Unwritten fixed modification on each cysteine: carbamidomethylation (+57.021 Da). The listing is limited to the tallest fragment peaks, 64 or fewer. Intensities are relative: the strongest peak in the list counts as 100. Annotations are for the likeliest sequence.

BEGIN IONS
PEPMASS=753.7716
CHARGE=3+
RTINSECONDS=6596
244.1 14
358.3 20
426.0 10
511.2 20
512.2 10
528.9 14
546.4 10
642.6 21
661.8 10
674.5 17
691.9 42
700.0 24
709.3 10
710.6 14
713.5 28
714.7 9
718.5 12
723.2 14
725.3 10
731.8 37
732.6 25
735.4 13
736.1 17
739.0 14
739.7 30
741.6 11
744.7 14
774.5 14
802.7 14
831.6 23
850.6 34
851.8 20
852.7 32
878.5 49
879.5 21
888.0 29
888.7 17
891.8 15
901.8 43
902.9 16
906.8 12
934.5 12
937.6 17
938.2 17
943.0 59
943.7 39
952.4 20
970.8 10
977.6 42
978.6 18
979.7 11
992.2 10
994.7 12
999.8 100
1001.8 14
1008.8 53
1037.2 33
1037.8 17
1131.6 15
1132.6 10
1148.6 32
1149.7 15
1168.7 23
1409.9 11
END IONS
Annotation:
244.1 → y2
358.3 → a4
426.0 → y8^2
546.4 → y10^2
691.9 → y18^3
713.5 → y7
714.7 → y7 M+1
802.7 → b14^2
831.6 → y14^2
850.6 → y8
888.0 → y15^2
901.8 → b16^2
937.6 → y16^2
943.0 → b17-H2O^2
952.4 → b17^2
999.8 → b18-H2O^2
1001.8 → y17^2
1008.8 → b18^2
1037.2 → y18^2
1168.7 → b10
1409.9 → b12
Sequences that fit:
- SVAQVILRWDLQHGVVTIPK 0.99
Calculated monoisotopic mass: 2258.2899 Da
Explained intensity: 43%
Protein: Glyoxal reductase (yvgN, O32210)
Residues: 213-232
Taxon: Bacillus subtilis
Precursor neutral mass: 2258.293 Da

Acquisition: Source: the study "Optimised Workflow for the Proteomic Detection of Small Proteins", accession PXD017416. The biological material was derived from Bacillus subtilis subsp. subtilis str. 168. Experimental condition: strain: 168 trp+; material: cells; extract: Lys-C digest; method: LTQ Orbitrap Elite, CID. Fragmentation type: CID. Fragment m/z values are accurate only to about 0.5.